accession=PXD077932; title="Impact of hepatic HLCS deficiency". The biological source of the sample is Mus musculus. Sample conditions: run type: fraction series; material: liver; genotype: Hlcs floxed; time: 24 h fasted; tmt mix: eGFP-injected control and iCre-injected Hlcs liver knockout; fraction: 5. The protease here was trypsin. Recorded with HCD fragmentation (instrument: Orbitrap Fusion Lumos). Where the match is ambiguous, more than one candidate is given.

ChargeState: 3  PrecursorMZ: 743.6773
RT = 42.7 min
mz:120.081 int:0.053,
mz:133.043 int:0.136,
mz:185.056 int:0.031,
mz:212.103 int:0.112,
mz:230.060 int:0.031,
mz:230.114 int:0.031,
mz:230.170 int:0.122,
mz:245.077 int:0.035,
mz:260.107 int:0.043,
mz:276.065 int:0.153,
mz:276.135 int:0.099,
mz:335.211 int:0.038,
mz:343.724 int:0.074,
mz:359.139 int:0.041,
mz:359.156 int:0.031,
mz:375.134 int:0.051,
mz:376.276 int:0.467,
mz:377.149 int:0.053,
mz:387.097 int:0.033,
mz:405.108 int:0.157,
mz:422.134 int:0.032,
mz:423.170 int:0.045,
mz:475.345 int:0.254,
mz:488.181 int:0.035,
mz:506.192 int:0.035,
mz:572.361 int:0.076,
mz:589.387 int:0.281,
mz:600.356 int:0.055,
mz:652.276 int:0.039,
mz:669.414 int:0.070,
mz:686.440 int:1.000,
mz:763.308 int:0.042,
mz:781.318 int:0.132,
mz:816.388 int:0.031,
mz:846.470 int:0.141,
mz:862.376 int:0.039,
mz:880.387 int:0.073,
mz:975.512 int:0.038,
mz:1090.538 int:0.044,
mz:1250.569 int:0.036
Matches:
1) FQM(ox)TQEVVC(cam)DEC(cam)PNVK(tmt) | confident, 99%
Molecular formula: C90[13C]4H150N23[15N]O32S3 | Calculated mass: 2228.0115 Da | Intensity explained: 96% | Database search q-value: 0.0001 | Neutral mass: 2228.010 Da
Ions assigned: 686.440 [y4], 376.276 [y1], 589.387 [y3], 475.345 [y2], 405.108 [internal C(cam)DE], 276.065 [internal C(cam)D], 846.470 [y5], 133.043 [C(cam) immonium], 781.318 [b6], 230.170 [tag ion], 212.103 [internal PN], 276.135 [b2], 572.361 [y3-NH3], 343.724 [y4^2+], 880.387 [b7], 669.414 [y4-NH3], 377.149 [internal QM(ox)T], 120.081 [F immonium], 375.134 [internal VC(cam)D], 423.170 [b3], 1090.538 [y7], 260.107 [internal VC(cam)], 763.308 [b6-H2O], 359.139 [internal QM(ox)T-H2O], 652.276 [b5], 862.376 [b7-H2O], 335.211 [y4-NH3^2+], 975.512 [y6], 1250.569 [y8], 245.077 [internal DE], 506.192 [internal M(ox)TQE], 387.097 [internal C(cam)DE-H2O], 816.388 [b7-CH4SO], 359.156 [internal TQE], 230.114 [internal TQ]